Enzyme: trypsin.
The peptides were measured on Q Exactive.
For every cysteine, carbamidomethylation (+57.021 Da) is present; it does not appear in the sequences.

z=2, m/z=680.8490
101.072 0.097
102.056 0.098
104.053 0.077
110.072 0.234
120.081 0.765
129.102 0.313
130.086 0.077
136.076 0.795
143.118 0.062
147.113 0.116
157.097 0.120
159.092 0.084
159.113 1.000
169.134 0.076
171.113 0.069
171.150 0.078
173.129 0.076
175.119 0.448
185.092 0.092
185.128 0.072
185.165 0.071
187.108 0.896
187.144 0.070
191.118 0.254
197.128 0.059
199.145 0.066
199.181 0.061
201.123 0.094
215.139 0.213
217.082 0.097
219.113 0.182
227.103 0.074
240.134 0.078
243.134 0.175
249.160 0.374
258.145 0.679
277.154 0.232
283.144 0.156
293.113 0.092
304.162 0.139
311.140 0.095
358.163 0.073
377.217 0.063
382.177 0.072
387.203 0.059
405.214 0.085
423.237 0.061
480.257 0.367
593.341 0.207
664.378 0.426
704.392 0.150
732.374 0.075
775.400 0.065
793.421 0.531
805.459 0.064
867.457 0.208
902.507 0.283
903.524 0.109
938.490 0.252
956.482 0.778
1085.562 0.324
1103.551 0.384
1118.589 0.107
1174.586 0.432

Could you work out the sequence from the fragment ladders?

The neutral mass is 1359.683 Da for the 2+ precursor at m/z 680.8490.

y-ion ladder, read starting at the C-terminus, from H2O plus a proton (19.018):
y1 175.119: +156.101 = R
y3 423.237: +248.118 = a mass that would fit F + T
y4 480.257: +57.020 = G
y5 593.341: +113.084 = L/I
y6 664.378: +71.037 = A
y7 793.421: +129.043 = E
y8 956.482: +163.061 = Y
y9 1103.551: +147.069 = F
y10 1174.586: +71.035 = A
Final y -> MH+: 186.10 = a mass that would fit S + V

Beginning at a proton (1.007), read the b ions from the N-terminus:
b2 187.108: +186.101 = a mass that would fit S + V
b3 258.145: +71.037 = A
b4 405.214: +147.069 = F

So far the sequence reads (186.101 Da)AFYEALG(248.118 Da)R, with masses in place of the unread parts. I and L are not distinguished.

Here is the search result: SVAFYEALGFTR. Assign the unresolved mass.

SV weighs 186.100, for the gap of 186.101.
FT weighs 248.116, for the gap of 248.118.
Whole peptide: calculated 1359.682 Da, measured 1359.683.

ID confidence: 0.99
Ions assigned:
159.11  a2+
187.11  b2+
136.08  immonium Y
956.48  y8+
120.08  immonium F
258.15  b3+
793.42  y7+
175.12  y1+
1174.59  y10+
664.38  y6+
1103.55  y9+
480.26  y4+
191.12  int(AF-CO)
593.34  y5+
219.11  int(AF)
283.14  int(FY-CO)
102.06  immonium E
311.14  int(FY)
293.11  int(YE)
405.21  b4+
240.13  b3-H2O+
185.13  int(AL)
382.18  int(AFY)
171.11  int(VA)
377.22  a4+
143.12  int(VA-CO)
423.24  y3+
387.20  b4-H2O+